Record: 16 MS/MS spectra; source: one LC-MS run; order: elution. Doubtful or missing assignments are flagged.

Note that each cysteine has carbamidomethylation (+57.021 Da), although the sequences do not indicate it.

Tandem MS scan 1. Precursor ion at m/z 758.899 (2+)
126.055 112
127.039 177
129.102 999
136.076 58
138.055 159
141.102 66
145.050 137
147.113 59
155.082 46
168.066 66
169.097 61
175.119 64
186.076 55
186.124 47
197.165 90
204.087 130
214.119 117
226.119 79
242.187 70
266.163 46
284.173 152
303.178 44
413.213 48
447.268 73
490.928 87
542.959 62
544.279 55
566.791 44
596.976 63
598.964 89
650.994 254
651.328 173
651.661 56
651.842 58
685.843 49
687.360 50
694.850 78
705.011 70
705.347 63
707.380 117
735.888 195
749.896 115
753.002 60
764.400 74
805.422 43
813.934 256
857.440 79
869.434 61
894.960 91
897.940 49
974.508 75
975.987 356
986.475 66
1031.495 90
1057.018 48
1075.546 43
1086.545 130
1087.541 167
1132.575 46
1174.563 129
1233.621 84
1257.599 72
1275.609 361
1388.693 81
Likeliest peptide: KITSTETTEIEHK
How sure: 99%
Formula: C64H109N17O25
Bonds covered: 9 of 12
Observed mass: 1515.783 Da
Residues the ladder does not order: T7-I10
Matched peaks: 129.102: y1-H2O | 147.113: y1 | 242.187: b2 | 266.163: y2-H2O | 284.173: y2 | 413.213: y3 | 544.279: b10-NH3++ | 685.843: b12++ | 694.850: y12++ | 749.896: precursor-H2O++ | 857.440: y7 | 986.475: y8 | 1087.541: y9 | 1174.563: y10 | 1233.621: b11 | 1257.599: y11-H2O | 1275.609: y11 | 1388.693: y12

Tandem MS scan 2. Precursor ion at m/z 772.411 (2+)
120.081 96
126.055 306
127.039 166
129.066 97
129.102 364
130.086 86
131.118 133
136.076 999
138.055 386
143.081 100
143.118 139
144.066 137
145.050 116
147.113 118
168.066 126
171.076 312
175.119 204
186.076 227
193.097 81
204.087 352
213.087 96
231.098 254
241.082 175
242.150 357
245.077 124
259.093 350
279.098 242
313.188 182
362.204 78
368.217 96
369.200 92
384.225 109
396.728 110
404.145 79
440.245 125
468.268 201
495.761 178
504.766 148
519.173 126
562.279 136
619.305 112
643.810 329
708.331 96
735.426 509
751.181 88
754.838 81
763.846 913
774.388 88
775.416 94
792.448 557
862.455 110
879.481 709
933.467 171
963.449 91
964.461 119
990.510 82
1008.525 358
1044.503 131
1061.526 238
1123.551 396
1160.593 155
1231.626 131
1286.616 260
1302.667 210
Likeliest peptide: LQAAVQNTVQESQK
How sure: 99%
Formula: C64H110N20O24
Bonds covered: 8 of 13
Observed mass: 1542.807 Da
Residues the ladder does not order: L1-Q2, N7-V9, Q10-E11, S12-Q13
Matched peaks: 129.102: y1-H2O | 130.086: y1-NH3 | 147.113: y1 | 242.150: b2 | 313.188: b3 | 362.204: y3 | 384.225: b4 | 619.305: y5 | 933.467: y8 | 1044.503: y9-NH3 | 1061.526: y9 | 1160.593: y10 | 1231.626: y11 | 1302.667: y12

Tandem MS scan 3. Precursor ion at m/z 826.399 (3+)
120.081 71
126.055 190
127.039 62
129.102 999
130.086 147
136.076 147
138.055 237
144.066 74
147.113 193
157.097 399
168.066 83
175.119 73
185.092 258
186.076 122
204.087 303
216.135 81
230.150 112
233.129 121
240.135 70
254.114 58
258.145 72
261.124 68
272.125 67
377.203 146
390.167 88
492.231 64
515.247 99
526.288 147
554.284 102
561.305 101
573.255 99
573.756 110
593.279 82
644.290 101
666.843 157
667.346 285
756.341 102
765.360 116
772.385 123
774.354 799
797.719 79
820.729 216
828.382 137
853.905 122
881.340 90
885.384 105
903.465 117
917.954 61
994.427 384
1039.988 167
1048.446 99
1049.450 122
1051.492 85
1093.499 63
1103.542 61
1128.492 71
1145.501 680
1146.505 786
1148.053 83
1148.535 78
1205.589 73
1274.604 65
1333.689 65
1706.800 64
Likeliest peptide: SPSKDEKPSFTKPYEYTDTEK
How sure: 99%
Formula: C110H165N25O40
Bonds covered: 14 of 20
Observed mass: 2476.175 Da
Residues the ladder does not order: S1-P2, K4-D5, P8-F10, T11-K12, T19-E20
Matched peaks: 120.081: immonium F | 129.102: y1-H2O | 130.086: y1-NH3 | 136.076: immonium Y | 147.113: y1 | 157.097: a2 | 185.092: b2 | 254.114: b3-H2O | 258.145: y2-H2O | 272.125: b3 | 377.203: y3 | 390.167: internal-PYE | 492.231: y4 | 515.247: b5 | 561.305: internal-PSFTK | 573.255: y9++ | 573.756: y9++ iso1 | 593.279: y5 | 644.290: b6 | 666.843: b12++ | 756.341: y6 | 772.385: b7 | 820.729: precursor-NH3+++ | 885.384: y7 | 1048.446: y8 | 1049.450: y8 iso1 | 1103.542: b10 | 1145.501: y9 | 1146.505: y9 iso1

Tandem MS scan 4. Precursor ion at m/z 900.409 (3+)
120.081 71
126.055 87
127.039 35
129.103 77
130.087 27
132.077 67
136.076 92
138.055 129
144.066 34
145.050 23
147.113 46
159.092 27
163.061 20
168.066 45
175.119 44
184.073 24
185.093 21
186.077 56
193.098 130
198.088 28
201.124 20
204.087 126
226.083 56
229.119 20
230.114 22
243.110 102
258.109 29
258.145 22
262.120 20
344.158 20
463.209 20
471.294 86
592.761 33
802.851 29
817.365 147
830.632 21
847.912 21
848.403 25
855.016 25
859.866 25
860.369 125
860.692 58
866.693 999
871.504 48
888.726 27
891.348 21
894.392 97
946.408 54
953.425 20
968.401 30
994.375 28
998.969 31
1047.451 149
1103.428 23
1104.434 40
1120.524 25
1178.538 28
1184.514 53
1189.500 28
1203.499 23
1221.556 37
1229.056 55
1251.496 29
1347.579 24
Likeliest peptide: QEFNM(ox)QDTTTEHTYTSQYTTEK
How sure: 60%
Observed mass: 2698.205 Da
Matched peaks: 120.081: immonium F | 129.103: y1-H2O | 130.087: y1-NH3 | 136.076: immonium Y | 147.113: y1 | 230.114: a2 | 258.109: b2 | 258.145: y2-H2O | 894.392: precursor-H2O+++ | 953.425: y16++ | 1120.524: y9 | 1203.499: b20-H2O++

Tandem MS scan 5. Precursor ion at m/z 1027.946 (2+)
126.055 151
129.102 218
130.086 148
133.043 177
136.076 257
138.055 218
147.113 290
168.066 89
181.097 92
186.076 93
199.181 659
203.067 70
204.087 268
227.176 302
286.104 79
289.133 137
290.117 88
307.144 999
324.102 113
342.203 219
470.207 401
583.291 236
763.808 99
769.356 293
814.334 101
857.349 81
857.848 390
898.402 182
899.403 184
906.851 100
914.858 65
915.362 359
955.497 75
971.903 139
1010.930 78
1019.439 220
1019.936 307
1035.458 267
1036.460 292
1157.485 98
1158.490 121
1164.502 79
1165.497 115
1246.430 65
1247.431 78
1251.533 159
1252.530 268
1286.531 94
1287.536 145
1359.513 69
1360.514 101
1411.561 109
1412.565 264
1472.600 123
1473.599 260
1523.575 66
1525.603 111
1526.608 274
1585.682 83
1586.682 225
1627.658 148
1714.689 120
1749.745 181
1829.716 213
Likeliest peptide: LLDSTNCSEHEGELYCK
How sure: 99%
Formula: C84H131N23O33S2
Bonds covered: 13 of 16
Observed mass: 2053.877 Da
Residues the ladder does not order: S4-T5, G12-E13
Matched peaks: 129.102: y1-H2O | 130.086: y1-NH3 | 133.043: immonium C(cam) | 136.076: immonium Y | 147.113: y1 | 199.181: a2 | 203.067: internal-DS | 227.176: b2 | 289.133: y2-H2O | 290.117: y2-NH3 | 307.144: y2 | 324.102: internal-YC | 342.203: b3 | 470.207: y3 | 583.291: y4 | 769.356: y6 | 857.349: y14++ | 898.402: y7 | 899.403: y7 iso1 | 914.858: y15++ | 1019.439: precursor-NH3++ | 1019.936: precursor-NH3++ iso1 | 1035.458: y8 | 1036.460: y8 iso1 | 1157.485: b10 | 1158.490: b10 iso1 | 1164.502: y9 | 1251.533: y10 | 1286.531: b11 | 1287.536: b11 iso1 | 1411.561: y11 | 1472.600: b13 | 1525.603: y12 | 1585.682: b14

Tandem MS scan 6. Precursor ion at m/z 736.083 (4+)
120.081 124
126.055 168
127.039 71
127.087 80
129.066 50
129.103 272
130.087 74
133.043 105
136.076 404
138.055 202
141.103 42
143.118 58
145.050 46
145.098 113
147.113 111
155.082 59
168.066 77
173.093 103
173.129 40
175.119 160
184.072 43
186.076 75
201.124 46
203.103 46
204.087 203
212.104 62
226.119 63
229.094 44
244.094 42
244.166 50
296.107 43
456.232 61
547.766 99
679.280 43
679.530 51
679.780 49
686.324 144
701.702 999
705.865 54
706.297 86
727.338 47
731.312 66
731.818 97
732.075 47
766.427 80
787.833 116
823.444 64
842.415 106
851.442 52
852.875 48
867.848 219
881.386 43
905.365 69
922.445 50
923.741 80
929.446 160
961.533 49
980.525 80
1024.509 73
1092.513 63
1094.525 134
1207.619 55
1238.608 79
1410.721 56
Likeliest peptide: ATGAVSHQVNEICYGM(ox)DYSGVTESGHR
How sure: 90%
Formula: C121H185N37O45S2
Bonds covered: 12 of 26
Observed mass: 2940.303 Da
Residues the ladder does not order: A1-T2, G3-V9, N10-E11, G15-D17, G20-V21, T22-E23, S24-H26
Matched peaks: 133.043: immonium C(cam) | 136.076: immonium Y | 145.098: a2 | 155.082: b2-H2O | 173.093: b2 | 175.119: y1 | 212.104: b3-H2O | 456.232: y4 | 547.766: b11++ | 686.324: y6 | 706.297: y13++ | 731.818: precursor-NH3++++ | 732.075: precursor-NH3++++ iso1 | 787.833: y14++ | 823.444: a9 | 842.415: y8 | 851.442: b9 | 867.848: y15++ | 923.741: y25+++ | 929.446: y9 | 1092.513: y10 | 1094.525: b11 | 1207.619: b12

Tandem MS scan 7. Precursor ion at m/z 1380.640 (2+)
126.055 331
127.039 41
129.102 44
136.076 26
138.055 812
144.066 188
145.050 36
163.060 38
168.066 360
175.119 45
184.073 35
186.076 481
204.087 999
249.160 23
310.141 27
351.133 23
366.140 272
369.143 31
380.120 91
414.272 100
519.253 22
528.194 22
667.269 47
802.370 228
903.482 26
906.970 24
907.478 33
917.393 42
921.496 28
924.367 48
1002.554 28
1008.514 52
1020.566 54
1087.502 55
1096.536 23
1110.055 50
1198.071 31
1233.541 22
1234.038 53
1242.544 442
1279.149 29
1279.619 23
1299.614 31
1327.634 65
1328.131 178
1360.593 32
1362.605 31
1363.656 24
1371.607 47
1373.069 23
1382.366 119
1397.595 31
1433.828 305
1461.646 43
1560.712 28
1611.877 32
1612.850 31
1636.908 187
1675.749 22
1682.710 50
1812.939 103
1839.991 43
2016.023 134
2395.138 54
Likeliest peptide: YLPPDNQDAADVTSADAVDGPEGETGR
How sure: 90%
Formula: C114H174N32O48
Bonds covered: 10 of 26
Observed mass: 2759.265 Da
Residues the ladder does not order: Y1-L2, P3-A10, S14-D16, A17-V18, G20-E22, G23-G26
Matched peaks: 136.076: immonium Y | 175.119: y1 | 249.160: a2 | 519.253: y5 | 802.370: y8 | 917.393: y9 | 1087.502: y11 | 1233.541: y25-H2O++ | 1234.038: y25-NH3++ | 1242.544: y25++ | 1360.593: y14 | 1371.607: precursor-H2O++ | 1461.646: y15 | 1560.712: y16 | 1675.749: y17

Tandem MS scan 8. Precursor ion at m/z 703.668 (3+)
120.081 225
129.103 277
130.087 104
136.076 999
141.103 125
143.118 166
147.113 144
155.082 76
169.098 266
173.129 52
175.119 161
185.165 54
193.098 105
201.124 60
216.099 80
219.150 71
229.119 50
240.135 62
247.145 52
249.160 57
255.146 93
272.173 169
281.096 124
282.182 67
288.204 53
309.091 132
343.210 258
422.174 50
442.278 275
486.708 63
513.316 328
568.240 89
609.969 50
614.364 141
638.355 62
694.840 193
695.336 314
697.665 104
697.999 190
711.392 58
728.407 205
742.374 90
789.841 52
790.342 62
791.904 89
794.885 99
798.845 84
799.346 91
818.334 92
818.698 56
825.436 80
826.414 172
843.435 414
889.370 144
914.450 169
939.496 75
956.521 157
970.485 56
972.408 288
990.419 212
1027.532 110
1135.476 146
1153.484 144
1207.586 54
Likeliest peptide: TEFHSSEATYLDNTAVAPR
How sure: 99%
Formula: C91H137N25O33
Bonds covered: 12 of 18
Observed mass: 2107.982 Da
Residues the ladder does not order: T1-E7
Matched peaks: 120.081: immonium F | 136.076: immonium Y | 141.103: internal-AP-CO | 169.098: internal-AP | 175.119: y1 | 201.124: internal-LD-CO | 216.099: internal-NT | 229.119: internal-LD | 255.146: y2-NH3 | 272.173: y2 | 343.210: y3 | 442.278: y4 | 486.708: b9-H2O++ | 513.316: y5 | 568.240: b10-H2O++ | 614.364: y6 | 697.665: precursor-H2O+++ | 697.999: precursor-NH3+++ | 728.407: y7 | 789.841: b14-H2O++ | 790.342: a7 | 798.845: b14++ | 799.346: b14++ iso1 | 818.334: b7 | 826.414: y8-NH3 | 843.435: y8 | 889.370: b8 | 939.496: y9-NH3 | 956.521: y9 | 972.408: b9-H2O | 990.419: b9 | 1135.476: b10-H2O | 1153.484: b10

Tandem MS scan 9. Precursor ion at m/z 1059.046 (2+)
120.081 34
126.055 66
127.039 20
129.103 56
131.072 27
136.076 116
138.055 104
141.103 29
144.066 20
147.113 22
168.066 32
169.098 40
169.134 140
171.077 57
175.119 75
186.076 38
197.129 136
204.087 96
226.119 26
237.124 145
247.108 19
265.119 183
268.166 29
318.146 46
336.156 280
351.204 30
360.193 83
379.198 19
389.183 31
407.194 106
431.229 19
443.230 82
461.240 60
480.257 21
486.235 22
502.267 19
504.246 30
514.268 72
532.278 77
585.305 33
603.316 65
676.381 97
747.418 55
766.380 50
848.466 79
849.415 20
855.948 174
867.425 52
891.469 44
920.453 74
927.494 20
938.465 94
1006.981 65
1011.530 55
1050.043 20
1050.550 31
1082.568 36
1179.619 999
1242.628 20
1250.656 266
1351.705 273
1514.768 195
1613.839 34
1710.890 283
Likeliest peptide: TYAAPVYTAPAYTAPVYAAR
How sure: 99%
Formula: C100H145N23O28
Bonds covered: 15 of 19
Observed mass: 2116.077 Da
Residues the ladder does not order: T1-Y2, P15-V16, Y17-A19
Matched peaks: 136.076: immonium Y | 141.103: internal-AP-CO | 169.098: internal-AP | 169.134: internal-PV-CO | 175.119: y1 | 197.129: internal-PV | 237.124: a2 | 247.108: b2-H2O | 265.119: b2 | 268.166: internal-APV | 318.146: b3-H2O | 336.156: b3 | 360.193: internal-PVY | 379.198: a4 | 389.183: b4-H2O | 407.194: b4 | 431.229: internal-APVY | 461.240: internal-PVYT | 480.257: y4 | 486.235: b5-H2O | 502.267: internal-PVYAA | 504.246: b5 | 532.278: internal-PVYTA | 585.305: b6-H2O | 603.316: b6 | 676.381: y6 | 747.418: y7 | 766.380: b7 | 848.466: y8 | 849.415: b8-H2O | 855.948: y16++ | 867.425: b8 | 891.469: y17++ | 920.453: b9-H2O | 938.465: b9 | 1011.530: y9 | 1050.043: precursor-H2O++ | 1050.550: precursor-H2O++ iso1 | 1082.568: y10 | 1179.619: y11 | 1250.656: y12 | 1351.705: y13 | 1514.768: y14 | 1613.839: y15 | 1710.890: y16

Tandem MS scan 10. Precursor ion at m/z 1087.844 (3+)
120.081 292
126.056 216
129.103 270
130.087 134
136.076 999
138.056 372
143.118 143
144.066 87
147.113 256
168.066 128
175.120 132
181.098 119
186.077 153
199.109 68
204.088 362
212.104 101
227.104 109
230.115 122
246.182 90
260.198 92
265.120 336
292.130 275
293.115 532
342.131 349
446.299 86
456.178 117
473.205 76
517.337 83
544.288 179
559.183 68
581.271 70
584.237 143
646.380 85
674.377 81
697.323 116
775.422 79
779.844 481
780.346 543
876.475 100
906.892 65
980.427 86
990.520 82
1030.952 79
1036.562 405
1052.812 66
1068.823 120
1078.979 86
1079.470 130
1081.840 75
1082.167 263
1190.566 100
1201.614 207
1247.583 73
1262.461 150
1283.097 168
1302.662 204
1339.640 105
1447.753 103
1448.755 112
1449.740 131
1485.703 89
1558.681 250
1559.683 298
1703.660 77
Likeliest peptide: YEYQIADGTHVGEEGYFTNPNTEEASLVK
How sure: 99%
Formula: C144H209N35O52
Bonds covered: 17 of 28
Observed mass: 3260.510 Da
Residues the ladder does not order: Y1-E2, D7-Y16, S26-L27
Matched peaks: 120.081: immonium F | 129.103: y1-H2O | 130.087: y1-NH3 | 136.076: immonium Y | 147.113: y1 | 212.104: internal-NP | 246.182: y2 | 265.120: a2 | 292.130: internal-YQ | 293.115: b2 | 446.299: y4 | 456.178: b3 | 517.337: y5 | 544.288: y10++ | 584.237: b4 | 646.380: y6 | 697.323: b5 | 775.422: y7 | 876.475: y8 | 906.892: b16++ | 980.427: b17++ | 990.520: y9 | 1030.952: b18++ | 1079.470: b19-NH3++ | 1081.840: precursor-H2O+++ | 1082.167: precursor-NH3+++ | 1201.614: y11 | 1247.583: y23++ | 1283.097: y24++ | 1302.662: y12 | 1339.640: y25++ | 1449.740: y13

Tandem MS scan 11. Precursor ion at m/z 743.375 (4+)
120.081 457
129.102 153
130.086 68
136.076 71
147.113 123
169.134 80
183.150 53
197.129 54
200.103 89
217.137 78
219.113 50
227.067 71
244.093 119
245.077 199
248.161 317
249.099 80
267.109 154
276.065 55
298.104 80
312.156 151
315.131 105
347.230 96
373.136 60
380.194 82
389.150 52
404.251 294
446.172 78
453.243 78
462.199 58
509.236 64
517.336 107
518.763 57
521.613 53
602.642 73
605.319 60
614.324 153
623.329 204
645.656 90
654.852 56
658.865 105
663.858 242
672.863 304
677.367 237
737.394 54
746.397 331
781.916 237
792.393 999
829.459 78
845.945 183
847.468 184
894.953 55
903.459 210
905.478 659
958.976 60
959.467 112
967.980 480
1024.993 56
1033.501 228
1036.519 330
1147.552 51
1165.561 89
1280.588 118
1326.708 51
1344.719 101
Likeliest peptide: EHLEKPIPVDSVFAQDEMIDCIGVTK
How sure: 99%
Formula: C130H208N32O43S2
Bonds covered: 19 of 25
Observed mass: 2969.471 Da
Residues the ladder does not order: E1-H2, K5-I7, P8-S11
Matched peaks: 120.081: immonium F | 129.102: y1-H2O | 130.086: y1-NH3 | 147.113: y1 | 169.134: internal-PV-CO | 197.129: internal-PV | 200.103: internal-AQ | 219.113: internal-FA | 227.067: internal-DE-H2O | 244.093: internal-QD | 245.077: internal-DE | 248.161: y2 | 249.099: b2-H2O | 267.109: b2 | 276.065: internal-DC | 312.156: internal-PVD | 315.131: internal-AQD | 347.230: y3 | 373.136: internal-QDE | 380.194: b3 | 389.150: internal-IDC | 404.251: y4 | 446.172: internal-DCIG | 453.243: y8++ | 462.199: internal-FAQD | 509.236: b4 | 517.336: y5 | 518.763: y9++ | 521.613: b14+++ | 602.642: b16+++ | 614.324: b11-H2O++ | 623.329: b11++ | 645.656: b17+++ | 663.858: b12-H2O++ | 672.863: b12++ | 677.367: y6 | 737.394: b13-H2O++ | 746.397: b13++ | 781.916: b14++ | 792.393: y7 | 829.459: b7-H2O | 845.945: b15++ | 847.468: b7 | 894.953: b16-NH3++ | 903.459: b16++ | 905.478: y8 | 958.976: b17-H2O++ | 959.467: b17-NH3++ | 967.980: b17++ | 1024.993: b18-NH3++ | 1033.501: b18++ | 1036.519: y9 | 1147.552: b20++ | 1165.561: y10 | 1280.588: y11 | 1326.708: b12-H2O | 1344.719: b12

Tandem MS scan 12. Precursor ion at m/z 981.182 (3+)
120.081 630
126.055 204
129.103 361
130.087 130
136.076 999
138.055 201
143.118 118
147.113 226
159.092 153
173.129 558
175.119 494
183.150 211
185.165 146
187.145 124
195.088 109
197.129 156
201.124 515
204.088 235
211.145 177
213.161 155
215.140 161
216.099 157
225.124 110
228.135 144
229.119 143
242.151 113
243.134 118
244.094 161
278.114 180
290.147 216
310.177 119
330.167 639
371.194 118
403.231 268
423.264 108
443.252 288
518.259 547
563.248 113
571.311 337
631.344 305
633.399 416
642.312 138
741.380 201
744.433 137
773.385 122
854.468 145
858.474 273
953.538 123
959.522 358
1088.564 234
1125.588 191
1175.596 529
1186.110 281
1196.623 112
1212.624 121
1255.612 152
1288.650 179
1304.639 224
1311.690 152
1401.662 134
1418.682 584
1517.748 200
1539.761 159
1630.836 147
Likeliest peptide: SIELQPLSQSEVLVNESETNLIDIDR
How sure: 99%
Formula: C125H209N33O48
Bonds covered: 19 of 25
Observed mass: 2940.524 Da
Residues the ladder does not order: S1-I2, P6-E11
Matched peaks: 173.129: a2 | 175.119: y1 | 183.150: internal-PL-CO | 185.165: internal-VL-CO | 201.124: b2 | 211.145: internal-PL | 213.161: internal-VL | 215.140: internal-IE-CO | 216.099: internal-SQ | 225.124: internal-IE-H2O | 228.135: internal-NL | 229.119: internal-EV | 242.151: internal-LQ | 243.134: internal-IE | 244.094: internal-NE | 290.147: y2 | 330.167: b3 | 371.194: internal-ELQ | 403.231: y3 | 443.252: b4 | 518.259: y4 | 571.311: b5 | 631.344: y5 | 642.312: internal-PLSQSE | 744.433: y6 | 858.474: y7 | 959.522: y8 | 1088.564: y9 | 1175.596: y10 | 1186.110: y21++ | 1212.624: b11 | 1304.639: y11 | 1311.690: b12 | 1401.662: y12-NH3 | 1418.682: y12 | 1517.748: y13 | 1630.836: y14

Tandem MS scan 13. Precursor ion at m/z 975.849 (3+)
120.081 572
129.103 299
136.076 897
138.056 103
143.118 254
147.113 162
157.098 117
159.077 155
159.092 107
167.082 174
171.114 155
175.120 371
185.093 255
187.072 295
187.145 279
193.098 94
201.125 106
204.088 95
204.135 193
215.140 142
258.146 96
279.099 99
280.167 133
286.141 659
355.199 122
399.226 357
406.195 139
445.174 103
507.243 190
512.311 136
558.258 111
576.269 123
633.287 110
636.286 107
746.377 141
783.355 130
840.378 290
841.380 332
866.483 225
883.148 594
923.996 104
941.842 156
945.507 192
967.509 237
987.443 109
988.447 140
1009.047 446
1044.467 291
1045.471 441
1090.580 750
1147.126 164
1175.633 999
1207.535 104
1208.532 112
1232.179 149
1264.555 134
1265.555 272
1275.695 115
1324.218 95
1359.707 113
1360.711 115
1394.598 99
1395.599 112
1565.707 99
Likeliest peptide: YDPSIGIYGLDFYVVLGRPGFNVAHR
How sure: 90%
Formula: C138H201N35O36
Bonds covered: 10 of 25
Observed mass: 2924.525 Da
Residues the ladder does not order: Y1-D2, G9-L10, F12-H25
Matched peaks: 120.081: immonium F | 136.076: immonium Y | 175.120: y1 | 258.146: internal-SIG | 279.099: b2 | 286.141: internal-GLD | 355.199: internal-PSIG | 445.174: b4-H2O | 558.258: b5-H2O | 576.269: b5 | 633.287: b6 | 746.377: b7 | 866.483: y15++ | 883.148: y24+++ | 923.996: y16++ | 1009.047: y18++ | 1090.580: y19++ | 1147.126: y20++ | 1175.633: y21++ | 1232.179: y22++ | 1275.695: y23++ | 1324.218: y24++

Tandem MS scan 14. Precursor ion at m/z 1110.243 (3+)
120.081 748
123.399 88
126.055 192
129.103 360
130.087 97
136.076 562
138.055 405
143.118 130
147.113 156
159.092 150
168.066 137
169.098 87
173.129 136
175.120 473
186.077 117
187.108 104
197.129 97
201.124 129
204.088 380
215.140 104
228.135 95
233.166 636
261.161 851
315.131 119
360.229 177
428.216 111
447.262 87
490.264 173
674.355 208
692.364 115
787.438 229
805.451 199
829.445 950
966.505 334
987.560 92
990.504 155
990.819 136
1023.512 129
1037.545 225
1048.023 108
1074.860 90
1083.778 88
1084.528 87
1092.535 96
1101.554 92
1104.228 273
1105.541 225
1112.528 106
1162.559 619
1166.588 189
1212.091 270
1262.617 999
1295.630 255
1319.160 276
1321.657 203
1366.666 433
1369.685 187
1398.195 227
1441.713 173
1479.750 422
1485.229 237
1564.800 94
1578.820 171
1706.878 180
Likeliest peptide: IFVSSGTITVNDDSSVQVLAEEAHPLESIDR
How sure: 99%
Formula: C143H230N38O53
Bonds covered: 23 of 30
Observed mass: 3327.707 Da
Residues the ladder does not order: I1-F2, S14-V16, P25-E27, S28-D30
Matched peaks: 120.081: immonium F | 169.098: internal-VS-H2O | 173.129: internal-TV-CO | 175.120: y1 | 187.108: internal-VS | 197.129: internal-TI-H2O | 201.124: internal-TV | 215.140: internal-TI | 228.135: internal-VQ | 233.166: a2 | 261.161: b2 | 360.229: b3 | 447.262: b4 | 490.264: y4 | 674.355: b7-H2O | 692.364: b7 | 787.438: b8-H2O | 805.451: b8 | 829.445: y7 | 966.505: y8 | 987.560: b10-H2O | 990.504: y18++ | 1023.512: y29+++ | 1037.545: y9 | 1048.023: y19++ | 1104.228: precursor-H2O+++ | 1105.541: y20++ | 1162.559: y21++ | 1166.588: y10 | 1212.091: y22++ | 1262.617: y23++ | 1295.630: y11 | 1319.160: y24++ | 1366.666: y12 | 1369.685: y25++ | 1398.195: y26++ | 1441.713: y27++ | 1479.750: y13 | 1485.229: y28++ | 1578.820: y14 | 1706.878: y15

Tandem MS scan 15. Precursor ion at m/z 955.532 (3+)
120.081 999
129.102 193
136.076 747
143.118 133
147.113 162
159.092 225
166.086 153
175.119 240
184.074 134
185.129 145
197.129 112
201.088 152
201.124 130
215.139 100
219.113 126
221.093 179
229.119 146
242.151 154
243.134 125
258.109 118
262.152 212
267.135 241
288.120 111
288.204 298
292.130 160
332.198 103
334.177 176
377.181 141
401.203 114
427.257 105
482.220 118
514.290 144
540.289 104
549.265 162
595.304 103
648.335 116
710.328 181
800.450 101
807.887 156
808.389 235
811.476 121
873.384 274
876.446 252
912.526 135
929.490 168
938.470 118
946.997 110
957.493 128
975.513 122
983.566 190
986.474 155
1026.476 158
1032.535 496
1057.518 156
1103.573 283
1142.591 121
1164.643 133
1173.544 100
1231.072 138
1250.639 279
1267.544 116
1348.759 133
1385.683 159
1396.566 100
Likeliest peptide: ADTLLPWFPIVESGELIATGFISFLK
How sure: 90%
Formula: C139H210N28O37
Bonds covered: 7 of 25
Observed mass: 2863.574 Da
Residues the ladder does not order: A1-T3, P6-I17, G20-L25
Matched peaks: 120.081: immonium F | 129.102: y1-H2O | 147.113: y1 | 159.092: immonium W | 288.120: b3 | 401.203: b4 | 514.290: b5 | 811.476: y7 | 912.526: y8 | 983.566: y9

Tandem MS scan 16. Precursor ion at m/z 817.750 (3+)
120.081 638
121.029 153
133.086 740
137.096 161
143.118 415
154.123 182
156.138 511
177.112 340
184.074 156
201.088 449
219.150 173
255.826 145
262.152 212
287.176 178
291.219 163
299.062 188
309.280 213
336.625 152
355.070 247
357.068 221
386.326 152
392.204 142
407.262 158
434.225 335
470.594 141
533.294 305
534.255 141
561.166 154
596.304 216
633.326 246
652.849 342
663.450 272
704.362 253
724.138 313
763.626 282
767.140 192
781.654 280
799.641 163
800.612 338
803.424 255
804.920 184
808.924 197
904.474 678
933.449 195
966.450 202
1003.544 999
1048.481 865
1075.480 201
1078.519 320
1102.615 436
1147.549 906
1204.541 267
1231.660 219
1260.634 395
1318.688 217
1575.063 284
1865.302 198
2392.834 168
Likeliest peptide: AELACVYSALILVDDDVAVTGEK
How sure: 90%
Formula: C107H175N25O38S
Bonds covered: 9 of 22
Observed mass: 2450.228 Da
Residues the ladder does not order: A1-E2, L3-V6, Y7-L10, D15-A18, T20-K23
Matched peaks: 201.088: b2 | 434.225: y4 | 533.294: y5 | 904.474: y17++ | 933.449: y9 | 1048.481: y10 | 1078.519: b10 | 1147.549: y11 | 1260.634: y12

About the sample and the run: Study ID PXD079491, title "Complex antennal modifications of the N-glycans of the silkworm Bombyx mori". Taxon: Bombyx mori. The study characterises the N-glycome and N-glycoproteome of the silkworm Bombyx mori larvae and pupae, including virus-susceptible and virus-resistant strains, and finds glucuronylated and phosphorylcholine-modified glycans. The deposited run is a HILIC-enriched tryptic glycopeptide sample used to identify which proteins carry these glycans. Conditions of this sample: extract: HILIC glycopeptide enrichment, trypsin in-solution digest. The proteins had been digested by trypsin. Instrument and fragmentation method: Q Exactive HF, HCD.